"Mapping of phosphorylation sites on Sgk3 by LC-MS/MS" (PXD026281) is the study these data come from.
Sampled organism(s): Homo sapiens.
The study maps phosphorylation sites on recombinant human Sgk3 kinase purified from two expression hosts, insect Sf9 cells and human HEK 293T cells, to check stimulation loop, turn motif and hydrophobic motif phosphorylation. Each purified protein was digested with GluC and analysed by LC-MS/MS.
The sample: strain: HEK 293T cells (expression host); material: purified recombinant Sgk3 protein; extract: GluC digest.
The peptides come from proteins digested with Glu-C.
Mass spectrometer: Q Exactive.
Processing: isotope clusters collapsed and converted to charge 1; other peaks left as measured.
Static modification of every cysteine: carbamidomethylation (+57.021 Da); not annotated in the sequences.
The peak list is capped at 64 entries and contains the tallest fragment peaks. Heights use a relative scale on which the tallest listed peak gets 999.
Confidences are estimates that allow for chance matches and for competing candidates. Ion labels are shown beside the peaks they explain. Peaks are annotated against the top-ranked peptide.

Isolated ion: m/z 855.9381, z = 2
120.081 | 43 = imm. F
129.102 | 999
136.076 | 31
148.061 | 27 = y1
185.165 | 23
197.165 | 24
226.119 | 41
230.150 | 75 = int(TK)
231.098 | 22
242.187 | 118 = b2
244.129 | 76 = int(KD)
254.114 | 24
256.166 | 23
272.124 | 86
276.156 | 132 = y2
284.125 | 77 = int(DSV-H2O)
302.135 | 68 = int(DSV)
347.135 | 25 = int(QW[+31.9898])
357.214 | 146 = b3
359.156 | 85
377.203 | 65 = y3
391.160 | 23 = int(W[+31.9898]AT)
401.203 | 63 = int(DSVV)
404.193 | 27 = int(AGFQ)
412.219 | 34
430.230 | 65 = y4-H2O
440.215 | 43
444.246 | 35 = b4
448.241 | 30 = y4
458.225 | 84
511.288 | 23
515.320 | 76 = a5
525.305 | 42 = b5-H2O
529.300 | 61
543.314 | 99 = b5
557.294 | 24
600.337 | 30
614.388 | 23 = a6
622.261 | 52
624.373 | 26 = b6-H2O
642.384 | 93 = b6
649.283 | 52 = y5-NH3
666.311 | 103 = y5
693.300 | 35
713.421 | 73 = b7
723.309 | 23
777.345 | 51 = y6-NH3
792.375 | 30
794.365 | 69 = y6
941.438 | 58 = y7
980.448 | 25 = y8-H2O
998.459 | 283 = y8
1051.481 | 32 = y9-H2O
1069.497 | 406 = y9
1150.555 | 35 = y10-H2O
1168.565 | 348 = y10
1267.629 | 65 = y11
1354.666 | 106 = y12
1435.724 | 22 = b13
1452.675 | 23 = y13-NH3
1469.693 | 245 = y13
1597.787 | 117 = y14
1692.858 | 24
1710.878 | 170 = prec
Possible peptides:
- IKDSVVAGFQW[+31.9898]ATKE (confidence 90%)
Molecular formula: C77H119N19O25
Monoisotopic mass: 1709.8625 Da
Precursor mass error: -0.5 ppm
Share of listed intensity explained: 67%
Bonds covered: 14 of 14
From protein: Elongation factor 2 (EEF2, P13639)
Residues: 675-689
Organism: Homo sapiens
Order taken from the database: none